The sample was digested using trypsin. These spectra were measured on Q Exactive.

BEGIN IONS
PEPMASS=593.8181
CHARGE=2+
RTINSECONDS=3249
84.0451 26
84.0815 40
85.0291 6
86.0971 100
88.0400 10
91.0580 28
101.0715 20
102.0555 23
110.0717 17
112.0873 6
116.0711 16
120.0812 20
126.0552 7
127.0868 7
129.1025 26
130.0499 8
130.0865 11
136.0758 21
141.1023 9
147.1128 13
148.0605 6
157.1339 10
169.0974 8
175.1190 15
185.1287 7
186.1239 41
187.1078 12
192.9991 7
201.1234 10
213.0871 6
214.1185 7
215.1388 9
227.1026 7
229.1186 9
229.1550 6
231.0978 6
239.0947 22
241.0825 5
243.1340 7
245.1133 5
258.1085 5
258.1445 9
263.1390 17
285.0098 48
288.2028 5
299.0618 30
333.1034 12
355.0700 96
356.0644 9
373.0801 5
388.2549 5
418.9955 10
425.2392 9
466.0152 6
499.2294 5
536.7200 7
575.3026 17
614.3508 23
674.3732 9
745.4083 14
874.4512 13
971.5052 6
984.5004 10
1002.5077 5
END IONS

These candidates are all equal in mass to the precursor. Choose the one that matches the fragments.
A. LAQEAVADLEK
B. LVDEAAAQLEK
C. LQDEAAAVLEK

(A)

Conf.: firm
Ion assignments: immonium E-H2O (84.05), immonium K-NH3 (84.08), immonium L/I (86.10), immonium D (88.04), immonium Q (101.07), immonium E (102.06), y1-H2O+ (129.10), y1-NH3+ (130.09), y1+ (147.11), a2+ (157.13), b2+ (185.13), y2-H2O+ (258.14), y5+ (575.30), y6+ (674.37), y7+ (745.41), y8+ (874.45), y9-H2O+ (984.50), y9+ (1002.51)